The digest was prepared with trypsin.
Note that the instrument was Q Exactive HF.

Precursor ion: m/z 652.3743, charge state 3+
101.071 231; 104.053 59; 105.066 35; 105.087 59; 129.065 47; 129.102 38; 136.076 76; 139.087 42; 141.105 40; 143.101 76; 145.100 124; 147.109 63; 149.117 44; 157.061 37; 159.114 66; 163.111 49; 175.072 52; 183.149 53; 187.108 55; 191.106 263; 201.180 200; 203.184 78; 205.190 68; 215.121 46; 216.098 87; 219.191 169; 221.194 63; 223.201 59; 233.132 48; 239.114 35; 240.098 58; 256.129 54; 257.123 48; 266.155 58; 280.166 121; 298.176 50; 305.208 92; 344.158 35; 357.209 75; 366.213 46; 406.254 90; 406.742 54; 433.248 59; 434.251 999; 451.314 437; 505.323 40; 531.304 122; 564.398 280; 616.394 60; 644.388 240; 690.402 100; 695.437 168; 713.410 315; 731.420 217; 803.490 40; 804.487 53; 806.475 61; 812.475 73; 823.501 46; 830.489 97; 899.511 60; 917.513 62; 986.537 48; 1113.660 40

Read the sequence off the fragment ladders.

The precursor has m/z 652.3743 and charge 3+, which gives a neutral mass of 1954.101 Da.

Starting from water plus a proton (19.018), the y series reads from the C-terminus:
y1 451.314: +432.296 = K(+304.21)
y2 564.398: +113.084 = L/I
y3 695.437: +131.039 = M
y4 823.501: +128.064 = Q
From the last y ion up to MH+: 1131.61 = unidentified residues

From the N-terminus, the b series, with one proton (1.007) as its origin:
b1 434.251: +433.244 = E with the terminal +304.21
b2 531.304: +97.053 = P
b3 644.388: +113.084 = L/I
b4 731.420: +87.032 = S
b5 830.489: +99.069 = V
b6 917.513: +87.024 = S

From b 917.513, y 823.501 and the neutral mass: 215.10 = a gap, perhaps N + T, or Q + S

Partial sequence: (itraq8)-EPLSVS[215.10 Da]QMLK(itraq8). I and L are not distinguished.

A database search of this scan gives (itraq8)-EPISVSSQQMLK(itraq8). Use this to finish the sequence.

- SQ: calculated 215.091, observed 215.10
The peptide's calculated mass is 1954.102 Da.

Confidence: very high
Peak identities: 101.071 Imm-Q | 104.053 Imm-M | 157.061 internal SS-18 | 175.072 internal SS | 187.108 internal SV | 216.098 internal SQ | 257.123 internal QQ | 280.166 internal PIS-18 | 298.176 internal PIS | 305.208 intact tag | 406.254 a1 | 434.251 b1 | 451.314 y1 | 531.304 b2 | 564.398 y2 | 616.394 a3 | 644.388 b3 | 695.437 y3 | 713.410 b4-18 | 731.420 b4 | 806.475 y4-17 | 812.475 b5-18 | 823.501 y4 | 830.489 b5 | 899.511 b6-18 | 917.513 b6 | 986.537 b7-18